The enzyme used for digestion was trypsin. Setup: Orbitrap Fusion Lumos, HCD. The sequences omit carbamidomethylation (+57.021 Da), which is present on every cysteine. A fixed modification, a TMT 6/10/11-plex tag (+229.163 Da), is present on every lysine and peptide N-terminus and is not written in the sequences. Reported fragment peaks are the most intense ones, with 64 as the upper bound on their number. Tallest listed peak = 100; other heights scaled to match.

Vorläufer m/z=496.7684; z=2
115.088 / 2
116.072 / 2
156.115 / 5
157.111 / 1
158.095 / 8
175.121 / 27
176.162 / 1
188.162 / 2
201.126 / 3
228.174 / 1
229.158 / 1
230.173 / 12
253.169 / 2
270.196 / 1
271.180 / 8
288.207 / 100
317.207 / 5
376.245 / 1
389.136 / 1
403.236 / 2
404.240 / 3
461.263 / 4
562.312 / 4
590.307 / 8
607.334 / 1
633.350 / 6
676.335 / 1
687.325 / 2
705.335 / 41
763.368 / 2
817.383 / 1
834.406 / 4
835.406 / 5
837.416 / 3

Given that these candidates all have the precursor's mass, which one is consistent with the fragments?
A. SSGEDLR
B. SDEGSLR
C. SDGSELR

Best fit: A
Compare the matched b and y ions: 9 for A, 5 for B and 5 for C.

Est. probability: 0.99
Explained peaks: y1-H2O at 157.111 | y1-NH3 at 158.095 | y1 at 175.121 | whole tag at 230.173 | y2-H2O at 270.196 | y2-NH3 at 271.180 | y2 at 288.207 | b1 at 317.207 | a2 at 376.245 | internal-SGED at 389.136 | y3 at 403.236 | b2 at 404.240 | b3 at 461.263 | a4 at 562.312 | b4 at 590.307 | y6 at 676.335 | b5-H2O at 687.325 | b5 at 705.335